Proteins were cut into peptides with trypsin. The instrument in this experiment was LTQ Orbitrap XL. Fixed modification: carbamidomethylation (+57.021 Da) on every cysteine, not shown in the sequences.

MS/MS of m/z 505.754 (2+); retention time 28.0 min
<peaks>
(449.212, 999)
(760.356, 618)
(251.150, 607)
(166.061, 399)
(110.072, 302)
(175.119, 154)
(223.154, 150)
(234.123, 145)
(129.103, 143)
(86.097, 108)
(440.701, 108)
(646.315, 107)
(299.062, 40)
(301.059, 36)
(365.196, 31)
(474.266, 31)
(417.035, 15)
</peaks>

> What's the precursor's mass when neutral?
Computed: 1009.493 Da. Method: (m/z − 1.00728) × 2.

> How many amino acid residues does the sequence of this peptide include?
9 residues.

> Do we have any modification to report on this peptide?
The answer is no.

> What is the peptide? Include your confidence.
IHNGDEAVR
How sure: confident
Next best: none in contention

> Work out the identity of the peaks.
[(86.097, "imm. L/I"), (110.072, "imm. H"), (175.119, "y_1"), (223.154, "a_2"), (251.150, "b_2"), (365.196, "b_3"), (440.701, "y_8-NH3^2+"), (449.212, "y_8^2+"), (474.266, "y_4"), (646.315, "y_6"), (760.356, "y_7")]

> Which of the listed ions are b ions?
b2 and b3.

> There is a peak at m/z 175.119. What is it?
At m/z 175.119 the ion is y_1, which denotes the last residue (R), charge 1+.

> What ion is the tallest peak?
At m/z 449.212 the ion is y_8^2+, which denotes the last 8 residues (HNGDEAVR), charge 2+.

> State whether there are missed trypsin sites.
It has none.